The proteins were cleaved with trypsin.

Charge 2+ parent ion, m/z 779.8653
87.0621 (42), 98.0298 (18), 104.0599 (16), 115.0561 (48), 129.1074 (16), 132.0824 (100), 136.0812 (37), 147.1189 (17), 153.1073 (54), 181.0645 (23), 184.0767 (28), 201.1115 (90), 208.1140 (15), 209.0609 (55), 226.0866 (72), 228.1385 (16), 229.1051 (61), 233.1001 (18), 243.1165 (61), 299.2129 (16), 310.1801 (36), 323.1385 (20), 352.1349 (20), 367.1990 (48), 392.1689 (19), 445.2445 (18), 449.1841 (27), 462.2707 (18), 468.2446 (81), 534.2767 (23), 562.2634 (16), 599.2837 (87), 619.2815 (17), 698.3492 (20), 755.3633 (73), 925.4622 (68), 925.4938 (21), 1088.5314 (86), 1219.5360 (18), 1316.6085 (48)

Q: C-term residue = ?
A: That is lysine (K).

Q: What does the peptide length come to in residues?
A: Peptide length = 14 residues.

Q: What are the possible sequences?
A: NQPMYGLGVMTGYK
Certainty: very strong
Competing matches: -

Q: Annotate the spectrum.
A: {"599.2837": "y5", "1088.5314": "y10", "468.2446": "y4", "755.3633": "y7", "226.0866": "b2-NH3", "243.1165": "b2", "1316.6085": "y12", "367.1990": "y3", "310.1801": "y2", "449.1841": "internal-PMYG", "925.4938": "y9", "698.3492": "y6", "352.1349": "internal-MYG", "323.1385": "b3-NH3", "392.1689": "internal-PMY", "619.2815": "internal-PMYGLG", "562.2634": "internal-PMYGL"}

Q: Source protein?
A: Outer membrane protein (B0X41_01985, A0AB36KDL6, Helicobacter pylori), residues 150 to 163 (other genes whose proteins hold it: 36).

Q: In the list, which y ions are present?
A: y2, y3, y4, y5, y6, y7, y9, y10 and y12.

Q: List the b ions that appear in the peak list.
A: b2.

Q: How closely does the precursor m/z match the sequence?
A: Using the theoretical m/z of 779.8733, one obtains an error of -10.2 ppm.